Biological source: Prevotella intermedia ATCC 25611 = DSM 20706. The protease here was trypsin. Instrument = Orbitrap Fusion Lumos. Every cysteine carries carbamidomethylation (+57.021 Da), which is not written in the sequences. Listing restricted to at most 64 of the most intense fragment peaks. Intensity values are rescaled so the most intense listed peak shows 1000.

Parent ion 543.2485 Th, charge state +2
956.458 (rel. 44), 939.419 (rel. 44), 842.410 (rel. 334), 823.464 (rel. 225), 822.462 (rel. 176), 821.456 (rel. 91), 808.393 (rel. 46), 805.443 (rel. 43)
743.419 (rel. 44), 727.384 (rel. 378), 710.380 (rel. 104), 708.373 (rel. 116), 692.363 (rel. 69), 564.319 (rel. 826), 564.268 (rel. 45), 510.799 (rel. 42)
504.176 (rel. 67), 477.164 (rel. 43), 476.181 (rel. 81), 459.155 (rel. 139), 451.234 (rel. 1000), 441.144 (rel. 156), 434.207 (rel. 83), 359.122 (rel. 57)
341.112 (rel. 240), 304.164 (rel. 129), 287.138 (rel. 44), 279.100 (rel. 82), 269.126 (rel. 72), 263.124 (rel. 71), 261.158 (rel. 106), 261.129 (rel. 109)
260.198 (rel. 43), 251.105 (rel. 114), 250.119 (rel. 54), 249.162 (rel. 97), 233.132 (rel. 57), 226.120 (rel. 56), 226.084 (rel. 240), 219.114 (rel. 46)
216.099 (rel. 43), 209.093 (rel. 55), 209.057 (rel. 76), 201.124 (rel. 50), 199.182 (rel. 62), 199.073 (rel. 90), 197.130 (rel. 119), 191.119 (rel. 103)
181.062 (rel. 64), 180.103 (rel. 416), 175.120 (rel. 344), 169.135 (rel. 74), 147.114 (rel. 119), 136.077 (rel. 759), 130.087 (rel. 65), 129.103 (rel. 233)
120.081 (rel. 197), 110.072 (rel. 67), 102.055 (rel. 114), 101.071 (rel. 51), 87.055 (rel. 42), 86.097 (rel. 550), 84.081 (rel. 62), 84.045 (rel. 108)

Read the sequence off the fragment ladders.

Precursor m/z 543.2485 at 2+ works out to 1084.482 Da neutral mass.

Take water plus a proton (19.018) as the start and read the y series from the C-terminus:
y1 175.120: +156.102 = R
y2 304.164: +129.044 = E
y3 451.234: +147.070 = F
y4 564.319: +113.085 = L/I
y5 727.384: +163.065 = Y
y6 842.410: +115.026 = D
y7 956.458: +114.048 = N
Final y -> MH+: 129.03 = E

Peptide: ENDYIFER | calculated mass: 1084.483 Da. These steps cannot tell L from I.

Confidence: confident
Peak assignments: Imm-E-H2O = 84.045, Imm-L/I = 86.097, Imm-N = 87.055, a1 = 102.055, Imm-F = 120.081, Imm-Y = 136.077, y1 = 175.120, a2 = 216.099, b2-H2O = 226.084, int(DY-CO) = 251.105, int(DY) = 279.100, y2-NH3 = 287.138, y2 = 304.164, b3-H2O = 341.112, b3 = 359.122, y3-NH3 = 434.207, y3 = 451.234, b4-H2O = 504.176, y4 = 564.319, y5 = 727.384, y6 = 842.410, y7 = 956.458